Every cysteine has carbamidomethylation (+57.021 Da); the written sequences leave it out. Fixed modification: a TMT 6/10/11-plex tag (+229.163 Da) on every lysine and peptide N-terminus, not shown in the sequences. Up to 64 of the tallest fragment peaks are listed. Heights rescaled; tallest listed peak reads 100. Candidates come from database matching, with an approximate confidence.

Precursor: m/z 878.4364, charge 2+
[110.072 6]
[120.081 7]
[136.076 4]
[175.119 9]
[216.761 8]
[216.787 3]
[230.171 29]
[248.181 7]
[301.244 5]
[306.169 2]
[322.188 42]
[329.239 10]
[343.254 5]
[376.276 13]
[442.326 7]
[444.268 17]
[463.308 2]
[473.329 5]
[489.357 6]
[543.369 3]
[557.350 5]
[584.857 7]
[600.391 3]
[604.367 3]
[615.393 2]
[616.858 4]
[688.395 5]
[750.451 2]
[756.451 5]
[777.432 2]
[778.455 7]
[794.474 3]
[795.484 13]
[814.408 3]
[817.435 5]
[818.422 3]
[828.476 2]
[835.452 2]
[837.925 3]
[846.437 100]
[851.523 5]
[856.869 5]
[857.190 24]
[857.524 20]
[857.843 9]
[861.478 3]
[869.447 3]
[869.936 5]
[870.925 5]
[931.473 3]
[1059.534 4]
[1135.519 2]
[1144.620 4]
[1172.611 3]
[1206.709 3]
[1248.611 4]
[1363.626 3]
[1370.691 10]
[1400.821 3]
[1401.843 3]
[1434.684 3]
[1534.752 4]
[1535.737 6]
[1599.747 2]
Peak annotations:
imm. F	120.081
y1	175.119
cleaved tag	230.171
a1	301.244
y2	322.188
b1	329.239
b2	444.268
b3	557.350
b4	688.395
b5	817.435
precursor-CH4SO^2	846.437
b6	931.473
b7	1059.534
y9-CH4SO	1135.519
a8	1144.620
b8	1172.611
y10-CH4SO	1248.611
y11-CH4SO	1363.626
b10-CH4SO	1370.691
b10	1434.684
Peptide candidates:
- VDIMENQIM[+15.9949]DFR (0.99)
Formula: C72[13C]4H123N18[15N]O24S2 | Bond coverage: 10 of 11 | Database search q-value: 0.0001 | Species: Rattus norvegicus | Precursor neutral mass: 1754.858 Da

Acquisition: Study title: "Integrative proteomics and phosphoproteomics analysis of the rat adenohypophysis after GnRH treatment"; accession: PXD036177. Sample species: Rattus norvegicus. Experimental condition: material: adenohypophysis; multiplexed conditions: negative control and GnRH (gonadorelin) treated. The protein sample was treated with trypsin for digestion. Mass spectrometer Q Exactive HF, fragmentation HCD.